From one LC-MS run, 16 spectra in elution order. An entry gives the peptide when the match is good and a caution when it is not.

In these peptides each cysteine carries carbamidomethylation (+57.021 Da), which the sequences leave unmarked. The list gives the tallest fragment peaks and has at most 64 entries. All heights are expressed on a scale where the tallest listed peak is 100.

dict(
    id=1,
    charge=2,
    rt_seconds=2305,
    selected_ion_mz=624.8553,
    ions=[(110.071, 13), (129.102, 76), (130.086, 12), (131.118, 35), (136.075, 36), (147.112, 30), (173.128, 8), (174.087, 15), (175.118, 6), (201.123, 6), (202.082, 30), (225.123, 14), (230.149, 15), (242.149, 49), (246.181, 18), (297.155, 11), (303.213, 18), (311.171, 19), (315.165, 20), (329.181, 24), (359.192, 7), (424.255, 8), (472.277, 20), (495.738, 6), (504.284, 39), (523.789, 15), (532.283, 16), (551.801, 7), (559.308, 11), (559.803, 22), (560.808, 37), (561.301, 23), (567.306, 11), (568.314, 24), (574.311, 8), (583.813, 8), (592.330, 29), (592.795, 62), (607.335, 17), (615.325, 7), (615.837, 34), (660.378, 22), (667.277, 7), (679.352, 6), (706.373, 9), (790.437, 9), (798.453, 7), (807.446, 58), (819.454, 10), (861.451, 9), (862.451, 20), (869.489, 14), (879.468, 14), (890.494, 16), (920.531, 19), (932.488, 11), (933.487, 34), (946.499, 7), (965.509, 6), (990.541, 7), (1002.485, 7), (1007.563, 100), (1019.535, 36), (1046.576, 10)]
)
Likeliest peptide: LQSIFKNDRK (almost certain, 99%)
Residues whose order the peaks leave open: N7-D8
Fragment assignments:
- y1, 147.11
- y2, 303.21
- y4, 532.28
- y5, 660.38
- y6, 807.45
- y7, 920.53
- y8, 1007.56
- y8(2+), 504.28
- y9(2+), 568.31
- b2, 242.15
- b3, 329.18
- b8, 946.50
- b9(2+), 551.80
- y1-H2O, 129.10
- y1-NH3, 130.09
- y8-NH3, 990.54
- y9-H2O(2+), 559.31
- y9-NH3(2+), 559.80
- b2-NH3, 225.12
- b3-H2O, 311.17
- b4-H2O, 424.26
Another precursor seems to contribute: TKEALNLSASSK [z=2] - b2 230.15, b3 359.19, y6 592.33, y7 706.37, y8 819.45, y9 890.49, y10 1019.54

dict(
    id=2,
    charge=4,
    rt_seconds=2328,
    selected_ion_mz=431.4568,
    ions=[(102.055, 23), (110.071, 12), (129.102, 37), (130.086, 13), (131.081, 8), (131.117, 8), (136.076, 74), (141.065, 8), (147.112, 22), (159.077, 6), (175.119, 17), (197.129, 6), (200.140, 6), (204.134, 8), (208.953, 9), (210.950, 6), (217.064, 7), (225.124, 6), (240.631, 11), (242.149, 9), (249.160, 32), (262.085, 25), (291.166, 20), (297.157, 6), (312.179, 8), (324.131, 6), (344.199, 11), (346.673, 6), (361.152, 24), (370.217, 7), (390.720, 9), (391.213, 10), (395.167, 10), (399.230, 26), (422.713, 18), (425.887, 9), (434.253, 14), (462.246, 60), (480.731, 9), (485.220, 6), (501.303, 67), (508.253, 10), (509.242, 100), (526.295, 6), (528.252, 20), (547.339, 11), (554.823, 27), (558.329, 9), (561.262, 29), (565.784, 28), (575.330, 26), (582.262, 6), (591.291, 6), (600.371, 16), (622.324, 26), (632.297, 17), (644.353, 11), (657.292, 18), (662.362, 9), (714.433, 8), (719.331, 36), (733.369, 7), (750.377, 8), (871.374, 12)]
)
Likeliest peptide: ADHALTTENLESEHR (highly likely, 90%)
Residues whose order the peaks leave open: A1-H3, T6-L10, S12-E13
Fragment assignments:
- y1, 175.12
- y2, 312.18
- y4, 528.25
- y5, 657.29
- b3, 324.13
- b4, 395.17
- b5, 508.25
- b6-H2O, 591.29
- b7-H2O(2+), 346.67
- a2, 159.08
- imm. E, 102.06
- imm. H, 110.07
Another precursor seems to contribute: RFSALSANDNAK [z=3] - y1 147.11, b4 462.25, y5 561.26, b5 575.33, y6 632.30, b6 662.36, y7 719.33

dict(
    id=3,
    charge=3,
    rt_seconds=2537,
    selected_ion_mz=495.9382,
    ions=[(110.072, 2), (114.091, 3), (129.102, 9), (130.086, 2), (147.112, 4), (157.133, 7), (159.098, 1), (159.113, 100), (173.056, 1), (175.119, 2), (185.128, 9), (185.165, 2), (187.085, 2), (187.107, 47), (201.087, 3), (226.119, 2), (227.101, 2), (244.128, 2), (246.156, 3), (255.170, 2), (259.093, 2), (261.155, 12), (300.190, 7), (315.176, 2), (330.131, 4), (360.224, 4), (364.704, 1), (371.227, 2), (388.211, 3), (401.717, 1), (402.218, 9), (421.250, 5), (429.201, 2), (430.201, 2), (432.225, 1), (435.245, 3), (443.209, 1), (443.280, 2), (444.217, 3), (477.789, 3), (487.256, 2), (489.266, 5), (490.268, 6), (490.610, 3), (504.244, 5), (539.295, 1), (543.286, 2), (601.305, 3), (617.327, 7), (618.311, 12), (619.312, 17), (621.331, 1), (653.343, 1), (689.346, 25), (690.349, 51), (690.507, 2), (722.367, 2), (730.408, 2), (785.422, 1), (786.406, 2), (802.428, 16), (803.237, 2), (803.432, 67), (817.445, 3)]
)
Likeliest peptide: RGTKPESLIEEAR (highly likely, 90%)
Residues whose order the peaks leave open: R1-T3, P5-E6
Fragment assignments:
- y1, 175.12
- y2, 246.16
- y4, 504.24
- y5, 617.33
- y6, 730.41
- y7, 817.45
- b3, 315.18
- b4, 443.28
- b8(2+), 435.25
- precursor-NH3(3+), 490.27
Another precursor seems to contribute: SVIAEEVNK [z=2] - y1 147.11, b2 187.11, y2 261.16, b3 300.19, y3 360.22, b4 371.23, y4 489.27, y5 618.31, y6 689.35, y7 802.43

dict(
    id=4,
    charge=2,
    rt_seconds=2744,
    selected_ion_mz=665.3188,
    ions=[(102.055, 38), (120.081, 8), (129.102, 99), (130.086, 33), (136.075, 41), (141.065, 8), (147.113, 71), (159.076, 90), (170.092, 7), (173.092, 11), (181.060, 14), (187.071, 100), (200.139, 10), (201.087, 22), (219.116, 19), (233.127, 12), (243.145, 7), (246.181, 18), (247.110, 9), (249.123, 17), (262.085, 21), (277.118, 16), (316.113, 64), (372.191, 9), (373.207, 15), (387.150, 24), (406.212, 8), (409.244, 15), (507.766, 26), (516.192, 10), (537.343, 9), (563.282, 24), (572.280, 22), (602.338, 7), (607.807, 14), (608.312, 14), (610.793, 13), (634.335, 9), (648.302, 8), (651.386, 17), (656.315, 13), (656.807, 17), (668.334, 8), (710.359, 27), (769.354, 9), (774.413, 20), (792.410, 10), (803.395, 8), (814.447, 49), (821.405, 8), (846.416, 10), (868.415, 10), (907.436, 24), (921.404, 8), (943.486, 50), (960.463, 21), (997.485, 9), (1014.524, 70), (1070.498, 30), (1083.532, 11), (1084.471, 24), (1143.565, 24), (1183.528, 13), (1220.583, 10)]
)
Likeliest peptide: DAEAEYNKYVK (almost certain, 99%)
Residues whose order the peaks leave open: none
Fragment assignments:
- y1, 147.11
- y2, 246.18
- y3, 409.24
- y4, 537.34
- y5, 651.39
- y6, 814.45
- y7, 943.49
- y8, 1014.52
- y8(2+), 507.77
- y9, 1143.57
- y9(2+), 572.28
- y10(2+), 607.81
- b2, 187.07
- b3, 316.11
- b4, 387.15
- b5, 516.19
- b10, 1183.53
- y1-H2O, 129.10
- y1-NH3, 130.09
- y9-H2O(2+), 563.28
- a2, 159.08
- precursor-H2O(2+), 656.32
- precursor-NH3(2+), 656.81
- int(AE-CO), 173.09
- int(AE), 201.09
- int(NK), 243.15
- imm. E, 102.06
- imm. Y, 136.08
- y10(2+) M+1, 608.31
Another precursor seems to contribute: AKEFIANPYNDETKPEK [z=3] - b2 200.14, y3 373.21, b7 774.41, y7 846.42, y8 960.46, y10 1220.58

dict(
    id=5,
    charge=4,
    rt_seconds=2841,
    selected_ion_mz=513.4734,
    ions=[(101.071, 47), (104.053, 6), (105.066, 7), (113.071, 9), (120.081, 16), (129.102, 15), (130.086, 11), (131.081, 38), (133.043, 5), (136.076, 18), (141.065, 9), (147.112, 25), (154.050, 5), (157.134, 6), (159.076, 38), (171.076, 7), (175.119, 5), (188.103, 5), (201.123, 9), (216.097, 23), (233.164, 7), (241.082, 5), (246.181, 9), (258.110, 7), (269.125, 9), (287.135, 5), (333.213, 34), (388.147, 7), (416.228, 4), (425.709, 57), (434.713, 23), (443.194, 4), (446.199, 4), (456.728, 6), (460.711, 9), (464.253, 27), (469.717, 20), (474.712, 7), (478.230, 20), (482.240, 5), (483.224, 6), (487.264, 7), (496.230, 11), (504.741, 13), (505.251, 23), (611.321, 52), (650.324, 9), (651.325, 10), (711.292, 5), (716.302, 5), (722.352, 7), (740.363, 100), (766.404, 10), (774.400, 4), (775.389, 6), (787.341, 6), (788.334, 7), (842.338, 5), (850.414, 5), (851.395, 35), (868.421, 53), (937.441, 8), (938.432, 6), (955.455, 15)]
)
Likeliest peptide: NTCYDADTTPHAHFLCK (highly likely, 90%)
Residues whose order the peaks leave open: N1-T2, C3-T9, A12-C16
Fragment assignments:
- y1, 147.11
- y6, 775.39
- y7(2+), 456.73
- y8(2+), 505.25
- b2, 216.10
- y1-H2O, 129.10
- y1-NH3, 130.09
- a2, 188.10
- imm. F, 120.08
- imm. C(cam), 133.04
- imm. Y, 136.08
Another precursor seems to contribute: ASQEFMSVK [z=2] - b2 159.08, y2 246.18, b3 287.14, y3 333.21, y4 464.25, y5 611.32, y6 740.36, y7 868.42, y8 955.46

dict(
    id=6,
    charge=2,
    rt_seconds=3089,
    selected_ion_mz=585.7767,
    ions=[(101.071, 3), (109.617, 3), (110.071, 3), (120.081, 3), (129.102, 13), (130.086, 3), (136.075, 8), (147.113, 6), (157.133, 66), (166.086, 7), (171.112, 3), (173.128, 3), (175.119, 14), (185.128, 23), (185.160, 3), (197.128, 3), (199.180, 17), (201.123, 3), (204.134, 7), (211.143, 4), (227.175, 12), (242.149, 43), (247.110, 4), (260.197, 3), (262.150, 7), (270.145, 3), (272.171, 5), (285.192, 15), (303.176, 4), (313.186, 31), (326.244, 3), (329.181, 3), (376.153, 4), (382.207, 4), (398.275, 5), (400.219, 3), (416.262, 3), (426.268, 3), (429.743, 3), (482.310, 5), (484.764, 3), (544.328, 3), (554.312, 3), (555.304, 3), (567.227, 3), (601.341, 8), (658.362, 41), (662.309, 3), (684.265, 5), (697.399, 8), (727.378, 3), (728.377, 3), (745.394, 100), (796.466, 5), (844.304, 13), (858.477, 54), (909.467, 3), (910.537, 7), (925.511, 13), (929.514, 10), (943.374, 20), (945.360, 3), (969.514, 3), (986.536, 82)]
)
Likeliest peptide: M(+15.99)NSDYNLIGK (about even, 60%); alternatively IIVCEYCGR as its M+1 isotope (less likely, 5%); alternatively anything else (less likely, 35%)
The fragments do not clearly separate these candidates.
Fragment assignments, taking the likeliest candidate:
- y1, 147.11
- y2, 204.13
- y8, 909.47
- y1-H2O, 129.10
- y1-NH3, 130.09
- imm. Y, 136.08
Another precursor seems to contribute: AIGALSGGQLQR [z=2] - y1 175.12, b2 185.13, b3 242.15, y2 303.18, b4 313.19, y3 416.26, b5 426.27, y5 601.34, y6 658.36, y7 745.39, y8 858.48, y9 929.51, y10 986.54

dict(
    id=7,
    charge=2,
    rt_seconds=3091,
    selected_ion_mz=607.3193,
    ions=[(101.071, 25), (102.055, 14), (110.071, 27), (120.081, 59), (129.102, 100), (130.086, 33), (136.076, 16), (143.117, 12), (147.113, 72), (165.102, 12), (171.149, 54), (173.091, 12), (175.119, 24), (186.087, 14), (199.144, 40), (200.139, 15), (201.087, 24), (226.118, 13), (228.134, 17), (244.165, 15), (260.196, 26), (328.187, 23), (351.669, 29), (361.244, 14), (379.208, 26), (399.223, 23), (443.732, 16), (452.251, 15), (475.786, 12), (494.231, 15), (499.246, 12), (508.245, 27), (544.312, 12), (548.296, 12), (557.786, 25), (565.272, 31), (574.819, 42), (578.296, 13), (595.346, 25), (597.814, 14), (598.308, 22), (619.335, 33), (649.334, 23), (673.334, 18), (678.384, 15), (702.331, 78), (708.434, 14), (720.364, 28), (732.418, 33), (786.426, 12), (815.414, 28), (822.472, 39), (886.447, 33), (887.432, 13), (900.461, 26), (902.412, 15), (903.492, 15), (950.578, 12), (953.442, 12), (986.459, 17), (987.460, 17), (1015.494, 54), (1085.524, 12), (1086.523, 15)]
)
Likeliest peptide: VVEAIHADFGR (almost certain, 99%)
Residues whose order the peaks leave open: F9-G10
Fragment assignments:
- y1, 175.12
- y3, 379.21
- y4, 494.23
- y5, 565.27
- y6, 702.33
- y6(2+), 351.67
- y7, 815.41
- y8, 886.45
- y8(2+), 443.73
- y9, 1015.49
- y10(2+), 557.79
- b2, 199.14
- b3, 328.19
- b4, 399.22
- y9-H2O(2+), 499.25
- a2, 171.15
- precursor-H2O(2+), 598.31
- int(EA-CO), 173.09
- int(EA), 201.09
- imm. E, 102.06
- imm. H, 110.07
- imm. F, 120.08
Another precursor seems to contribute: M(+15.99)DKNISFTLK [z=2] - y1 147.11, y2 260.20, y3 361.24, y5 595.35, y7 822.47, b8 953.44

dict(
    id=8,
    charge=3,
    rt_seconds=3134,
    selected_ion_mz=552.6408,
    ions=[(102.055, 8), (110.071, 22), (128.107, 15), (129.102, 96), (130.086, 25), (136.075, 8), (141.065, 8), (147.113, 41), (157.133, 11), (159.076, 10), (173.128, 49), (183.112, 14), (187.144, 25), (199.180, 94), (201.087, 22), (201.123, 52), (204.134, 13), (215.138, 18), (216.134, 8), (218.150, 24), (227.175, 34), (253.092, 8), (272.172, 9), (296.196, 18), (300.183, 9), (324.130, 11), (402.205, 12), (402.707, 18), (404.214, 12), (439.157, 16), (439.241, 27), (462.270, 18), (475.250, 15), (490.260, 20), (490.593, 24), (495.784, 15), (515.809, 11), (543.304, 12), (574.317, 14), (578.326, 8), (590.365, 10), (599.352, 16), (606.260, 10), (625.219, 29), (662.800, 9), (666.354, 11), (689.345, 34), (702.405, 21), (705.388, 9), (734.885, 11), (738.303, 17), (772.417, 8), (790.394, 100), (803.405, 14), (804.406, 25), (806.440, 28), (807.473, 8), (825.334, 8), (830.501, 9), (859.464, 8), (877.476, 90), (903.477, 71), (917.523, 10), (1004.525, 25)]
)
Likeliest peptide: IKDKWLGDTPGINAK (about even, 60%); alternatively anything else (about even, 40%)
Fragment assignments:
- y1, 147.11
- y2, 218.15
- y6, 599.35
- y6(2+), 300.18
- y1-H2O, 129.10
- y1-NH3, 130.09
- y2-NH3, 201.12
Another precursor seems to contribute: VTITDVAAEGK [z=2] - y2 204.13, y4 404.21, y5 475.25, y6 574.32, y7 689.35, y8 790.39, y9 903.48, y10 1004.53

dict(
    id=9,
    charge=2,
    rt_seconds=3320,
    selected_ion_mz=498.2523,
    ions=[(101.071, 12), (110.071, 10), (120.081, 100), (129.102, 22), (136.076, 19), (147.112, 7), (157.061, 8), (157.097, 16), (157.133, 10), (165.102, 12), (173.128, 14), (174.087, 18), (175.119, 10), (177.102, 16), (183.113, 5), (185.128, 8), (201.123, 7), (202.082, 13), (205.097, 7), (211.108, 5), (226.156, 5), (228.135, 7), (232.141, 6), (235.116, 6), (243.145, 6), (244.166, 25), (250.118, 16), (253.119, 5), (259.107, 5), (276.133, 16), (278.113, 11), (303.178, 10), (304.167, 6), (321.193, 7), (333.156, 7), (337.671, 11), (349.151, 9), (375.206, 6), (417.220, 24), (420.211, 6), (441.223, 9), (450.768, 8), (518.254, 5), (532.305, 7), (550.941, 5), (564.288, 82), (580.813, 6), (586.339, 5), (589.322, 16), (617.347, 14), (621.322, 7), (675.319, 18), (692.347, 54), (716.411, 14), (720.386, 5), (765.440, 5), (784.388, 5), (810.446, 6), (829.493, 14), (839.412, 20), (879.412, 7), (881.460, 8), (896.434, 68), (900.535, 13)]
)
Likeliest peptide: VGFQFNGAR (highly likely, 90%)
Residues whose order the peaks leave open: G7-A8
Fragment assignments:
- y1, 175.12
- y3, 303.18
- y4, 417.22
- y5, 564.29
- y6, 692.35
- y7, 839.41
- y7(2+), 420.21
- y8, 896.43
- b2, 157.10
- b3, 304.17
- y8-NH3, 879.41
- b6-H2O, 675.32
- a2, 129.10
- int(GF-CO), 177.10
- int(GF), 205.10
- int(FQ), 276.13
- int(GFQ), 333.16
- imm. Q, 101.07
- imm. F, 120.08
Another precursor seems to contribute: NSINYALVNKMPK [z=3] - y1 147.11, b2 202.08, y2 244.17, y3 375.21, y5 617.35, y6 716.41, y7 829.49, y8 900.54

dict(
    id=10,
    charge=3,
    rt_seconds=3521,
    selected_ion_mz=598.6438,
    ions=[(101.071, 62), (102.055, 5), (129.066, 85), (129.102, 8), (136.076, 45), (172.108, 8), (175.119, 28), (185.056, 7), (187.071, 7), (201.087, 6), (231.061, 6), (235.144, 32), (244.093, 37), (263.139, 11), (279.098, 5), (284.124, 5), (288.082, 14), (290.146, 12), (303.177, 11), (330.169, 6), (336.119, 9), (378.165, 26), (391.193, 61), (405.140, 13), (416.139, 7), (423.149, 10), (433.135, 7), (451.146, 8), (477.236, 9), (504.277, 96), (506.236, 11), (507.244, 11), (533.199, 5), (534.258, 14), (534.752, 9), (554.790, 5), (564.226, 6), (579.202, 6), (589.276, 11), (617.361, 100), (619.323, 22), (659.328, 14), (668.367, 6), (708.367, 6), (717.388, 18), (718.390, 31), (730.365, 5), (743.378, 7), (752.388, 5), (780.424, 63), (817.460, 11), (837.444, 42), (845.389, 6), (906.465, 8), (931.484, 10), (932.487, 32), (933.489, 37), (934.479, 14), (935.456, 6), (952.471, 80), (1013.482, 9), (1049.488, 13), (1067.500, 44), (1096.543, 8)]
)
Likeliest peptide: IDKPDVLPADAPQMQR (highly likely, 90%)
Residues whose order the peaks leave open: I1-L7, P8-A9, P12-M14
Fragment assignments:
- y1, 175.12
- y2, 303.18
- y5, 659.33
- y5(2+), 330.17
- y6, 730.37
- y7, 845.39
- y9, 1013.48
- y9(2+), 507.24
- imm. Q, 101.07
Another precursor seems to contribute: VYDVVISDGAR [z=2] - b2 263.14, b3 378.17, b4 477.24, y7 717.39, y9 931.48

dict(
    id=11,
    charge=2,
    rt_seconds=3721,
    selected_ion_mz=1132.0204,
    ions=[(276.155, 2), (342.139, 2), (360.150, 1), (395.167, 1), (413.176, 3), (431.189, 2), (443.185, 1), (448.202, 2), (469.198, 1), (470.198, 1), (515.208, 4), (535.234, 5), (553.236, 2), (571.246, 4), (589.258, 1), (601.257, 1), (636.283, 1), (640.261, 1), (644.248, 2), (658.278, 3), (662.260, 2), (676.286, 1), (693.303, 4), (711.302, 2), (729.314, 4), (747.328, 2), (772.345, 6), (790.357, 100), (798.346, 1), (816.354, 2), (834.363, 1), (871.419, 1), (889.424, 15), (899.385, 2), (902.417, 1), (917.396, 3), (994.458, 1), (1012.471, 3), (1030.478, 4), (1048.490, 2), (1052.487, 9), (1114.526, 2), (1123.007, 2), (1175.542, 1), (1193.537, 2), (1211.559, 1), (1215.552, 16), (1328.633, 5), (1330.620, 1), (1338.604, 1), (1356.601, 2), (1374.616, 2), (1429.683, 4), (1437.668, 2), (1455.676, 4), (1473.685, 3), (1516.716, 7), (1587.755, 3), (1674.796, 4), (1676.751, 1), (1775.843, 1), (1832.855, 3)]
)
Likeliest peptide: GASGSAGTSASTIYYVPGTSGDEK (almost certain, 99%)
Residues whose order the peaks leave open: G1-S5, G21-D22, E23-K24
Fragment assignments:
- y2, 276.16
- y4, 448.20
- y5, 535.23
- y6, 636.28
- y7, 693.30
- y8, 790.36
- y9, 889.42
- y10, 1052.49
- y11, 1215.55
- y12, 1328.63
- y13, 1429.68
- y14, 1516.72
- y15, 1587.76
- y16, 1674.80
- y17, 1775.84
- y18, 1832.86
- b5, 360.15
- b6, 431.19
- b8, 589.26
- b9, 676.29
- b10, 747.33
- b11, 834.36
- b13, 1048.49
- b14, 1211.56
- b15, 1374.62
- b16, 1473.69
- y8-H2O, 772.35
- y9-H2O, 871.42
- b5-H2O, 342.14
- b6-H2O, 413.18
- b7-H2O, 470.20
- b8-H2O, 571.25
- b9-H2O, 658.28
- b10-H2O, 729.31
- b11-H2O, 816.35
- b12-H2O, 917.40
- b13-H2O, 1030.48
- b14-H2O, 1193.54
- b15-H2O, 1356.60
- b16-H2O, 1455.68
- precursor-H2O(2+), 1123.01
- int(PGTSGD), 515.21

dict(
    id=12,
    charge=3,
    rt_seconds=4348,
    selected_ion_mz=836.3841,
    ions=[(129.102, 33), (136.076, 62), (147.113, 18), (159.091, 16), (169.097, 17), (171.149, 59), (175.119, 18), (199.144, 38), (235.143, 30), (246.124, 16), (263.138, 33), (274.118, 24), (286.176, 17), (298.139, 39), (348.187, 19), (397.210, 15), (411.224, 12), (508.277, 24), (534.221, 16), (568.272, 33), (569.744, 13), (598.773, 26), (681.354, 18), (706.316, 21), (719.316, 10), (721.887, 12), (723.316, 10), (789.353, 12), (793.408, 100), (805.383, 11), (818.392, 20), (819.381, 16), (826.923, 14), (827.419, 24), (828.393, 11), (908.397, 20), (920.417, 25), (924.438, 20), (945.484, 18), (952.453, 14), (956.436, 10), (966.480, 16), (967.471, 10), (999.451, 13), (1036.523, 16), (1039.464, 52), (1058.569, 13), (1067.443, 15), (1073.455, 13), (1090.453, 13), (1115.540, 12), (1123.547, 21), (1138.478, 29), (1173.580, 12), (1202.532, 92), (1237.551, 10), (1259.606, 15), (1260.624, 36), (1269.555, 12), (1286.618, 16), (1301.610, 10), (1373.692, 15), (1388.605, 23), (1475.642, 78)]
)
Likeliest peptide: EMVANATGCSSIYSGSVPSTPYTK (highly likely, 90%)
Residues whose order the peaks leave open: E1-I12, G15-V17, P18-T20, Y22-T23
Fragment assignments:
- y1, 147.11
- y3, 411.22
- y4, 508.28
- y7, 793.41
- y7(2+), 397.21
- y10, 1036.52
- y11, 1123.55
- y12, 1286.62
- y1-H2O, 129.10
- y4-NH3(2+), 246.12
- y22-NH3(2+), 1115.54
- imm. Y, 136.08

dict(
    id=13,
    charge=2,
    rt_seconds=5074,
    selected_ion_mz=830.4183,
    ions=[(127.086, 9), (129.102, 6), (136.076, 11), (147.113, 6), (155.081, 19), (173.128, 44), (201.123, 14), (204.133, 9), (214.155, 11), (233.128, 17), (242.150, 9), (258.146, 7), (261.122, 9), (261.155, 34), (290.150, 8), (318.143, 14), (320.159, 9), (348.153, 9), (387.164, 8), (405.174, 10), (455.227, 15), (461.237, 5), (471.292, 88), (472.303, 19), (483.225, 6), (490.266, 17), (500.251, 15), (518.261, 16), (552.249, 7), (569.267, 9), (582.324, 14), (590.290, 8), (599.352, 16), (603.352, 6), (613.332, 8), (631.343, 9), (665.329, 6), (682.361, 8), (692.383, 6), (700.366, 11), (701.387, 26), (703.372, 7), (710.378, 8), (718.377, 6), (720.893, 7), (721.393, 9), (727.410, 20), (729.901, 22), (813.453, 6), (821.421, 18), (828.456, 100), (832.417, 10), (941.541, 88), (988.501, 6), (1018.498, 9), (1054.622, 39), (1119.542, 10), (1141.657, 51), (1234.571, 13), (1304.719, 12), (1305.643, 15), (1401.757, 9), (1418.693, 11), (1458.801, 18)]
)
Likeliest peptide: QLLADTWEIADQTR (highly likely, 90%)
Residues whose order the peaks leave open: Q1-L2, L3-A4, A10-R14
Fragment assignments:
- y5, 590.29
- y6, 703.37
- y7, 832.42
- y8, 1018.50
- y9, 1119.54
- y10, 1234.57
- y12, 1418.69
- b2, 242.15
- a2, 214.16
- precursor-H2O(2+), 821.42
Another precursor seems to contribute: SIGPYSLITQQPLGGK [z=2] - y1 147.11, b2 201.12, y2 204.13, b3 258.15, y3 261.16, y5 471.29, b5 518.26, y6 599.35, b7 718.38, y7 727.41, y8 828.46, y9 941.54, y10 1054.62, y11 1141.66, y12 1304.72, y14 1458.80

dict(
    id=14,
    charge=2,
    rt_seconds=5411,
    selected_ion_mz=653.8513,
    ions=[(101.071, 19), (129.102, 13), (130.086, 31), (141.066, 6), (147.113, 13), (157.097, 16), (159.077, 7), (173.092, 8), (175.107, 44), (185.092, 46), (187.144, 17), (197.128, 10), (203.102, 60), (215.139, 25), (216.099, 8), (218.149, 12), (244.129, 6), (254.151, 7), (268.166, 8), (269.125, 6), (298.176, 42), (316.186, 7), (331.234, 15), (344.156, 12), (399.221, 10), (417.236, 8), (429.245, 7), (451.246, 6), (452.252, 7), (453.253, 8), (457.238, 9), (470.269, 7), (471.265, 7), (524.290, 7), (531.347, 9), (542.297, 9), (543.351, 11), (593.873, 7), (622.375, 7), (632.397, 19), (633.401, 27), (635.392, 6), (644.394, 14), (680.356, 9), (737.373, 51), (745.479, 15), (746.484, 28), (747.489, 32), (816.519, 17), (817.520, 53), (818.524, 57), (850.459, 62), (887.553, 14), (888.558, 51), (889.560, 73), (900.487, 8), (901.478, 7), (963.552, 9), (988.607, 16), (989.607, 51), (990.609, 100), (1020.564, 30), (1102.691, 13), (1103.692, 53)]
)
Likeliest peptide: ASQGIIGGLFGMR (highly likely, 90%)
Residues whose order the peaks leave open: A1-S2, G8-R13
Fragment assignments:
- y6, 680.36
- y7, 737.37
- y8, 850.46
- y9, 963.55
- y10, 1020.56
- b2, 159.08
- b4, 344.16
- b5, 457.24
- b2-H2O, 141.07
- b3-H2O, 269.13
- a5, 429.25
- imm. Q, 101.07
Another precursor seems to contribute: TTLTAAITTVLAK [z=2] - y1 147.11, b2 203.10, y2 218.15, b3 316.19, y3 331.23, b4 417.24, y5 531.35, y6 632.40, y7 745.48, y8 816.52, y9 887.55, y10 988.61

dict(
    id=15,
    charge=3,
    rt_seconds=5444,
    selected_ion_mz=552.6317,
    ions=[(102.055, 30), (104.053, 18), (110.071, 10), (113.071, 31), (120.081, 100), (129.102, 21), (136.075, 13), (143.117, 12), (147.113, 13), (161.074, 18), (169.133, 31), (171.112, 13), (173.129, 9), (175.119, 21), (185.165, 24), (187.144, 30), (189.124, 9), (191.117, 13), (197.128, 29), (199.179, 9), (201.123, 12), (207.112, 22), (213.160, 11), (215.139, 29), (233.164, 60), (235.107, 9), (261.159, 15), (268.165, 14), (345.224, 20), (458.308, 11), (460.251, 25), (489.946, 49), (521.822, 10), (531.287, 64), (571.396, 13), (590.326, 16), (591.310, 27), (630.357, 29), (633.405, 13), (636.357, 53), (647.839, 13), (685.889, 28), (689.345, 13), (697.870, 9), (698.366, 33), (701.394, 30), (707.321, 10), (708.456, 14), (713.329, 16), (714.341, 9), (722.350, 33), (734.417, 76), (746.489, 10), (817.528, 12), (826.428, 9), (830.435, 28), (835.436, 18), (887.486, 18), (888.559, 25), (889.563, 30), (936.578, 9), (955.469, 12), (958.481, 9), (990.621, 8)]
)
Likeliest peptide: GMPVNDVISRLEGIR (almost certain, 99%)
Residues whose order the peaks leave open: G1-M2, N5-D6, I8-E12, G13-I14
Fragment assignments:
- y1, 175.12
- y3, 345.22
- y9(2+), 521.82
- y11(2+), 636.36
- y12(2+), 685.89
- y13(2+), 734.42
- y13(3+), 489.95
- b7, 713.33
- a2, 161.07
- imm. E, 102.06
- imm. M, 104.05
Another precursor seems to contribute: VIGQDEAIEAVADAVR [z=3] - b2 213.16, y4 460.25, y5 531.29, y6 630.36, y7 701.39, b8 826.43, y8 830.44, b9 955.47

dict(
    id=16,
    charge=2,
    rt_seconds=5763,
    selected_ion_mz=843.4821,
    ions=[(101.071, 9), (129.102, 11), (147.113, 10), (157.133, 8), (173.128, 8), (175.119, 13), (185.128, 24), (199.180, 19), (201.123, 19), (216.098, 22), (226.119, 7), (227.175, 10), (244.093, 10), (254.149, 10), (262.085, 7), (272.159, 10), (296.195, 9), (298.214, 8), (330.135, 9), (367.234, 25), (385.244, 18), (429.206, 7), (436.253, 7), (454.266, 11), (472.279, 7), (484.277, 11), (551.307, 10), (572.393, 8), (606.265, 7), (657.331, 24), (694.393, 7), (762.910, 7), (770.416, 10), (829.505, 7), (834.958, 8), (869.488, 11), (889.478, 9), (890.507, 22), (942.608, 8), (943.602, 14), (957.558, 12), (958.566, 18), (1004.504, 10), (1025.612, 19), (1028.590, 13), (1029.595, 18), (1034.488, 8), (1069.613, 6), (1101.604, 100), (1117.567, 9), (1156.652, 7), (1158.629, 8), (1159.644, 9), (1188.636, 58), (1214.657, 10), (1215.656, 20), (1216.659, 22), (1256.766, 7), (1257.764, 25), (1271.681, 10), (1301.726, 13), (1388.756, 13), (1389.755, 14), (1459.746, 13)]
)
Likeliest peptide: LALSLSPNPVYLATAR (almost certain, 99%)
Residues whose order the peaks leave open: L1-A2, P7-N8, P9-V10, Y11-A15
Fragment assignments:
- y1, 175.12
- y6, 694.39
- y8, 890.51
- y10, 1101.60
- y10(2+), 551.31
- y11, 1188.64
- y12, 1301.73
- y13, 1388.76
- b2, 185.13
- b3, 298.21
- b4, 385.24
- b4-H2O, 367.23
- a2, 157.13
- int(ALS-H2O), 254.15
- int(ALS), 272.16
- y13 M+1, 1389.76

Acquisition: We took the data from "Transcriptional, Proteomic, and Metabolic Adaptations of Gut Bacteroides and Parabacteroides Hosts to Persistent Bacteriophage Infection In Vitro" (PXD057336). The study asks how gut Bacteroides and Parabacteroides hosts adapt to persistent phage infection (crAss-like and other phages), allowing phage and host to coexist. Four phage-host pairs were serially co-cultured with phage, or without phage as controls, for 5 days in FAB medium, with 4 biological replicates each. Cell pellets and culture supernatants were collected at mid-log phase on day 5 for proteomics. Digestion enzyme: trypsin. For these measurements the instrument was Orbitrap Exploris 480 and fragmentation was done by HCD.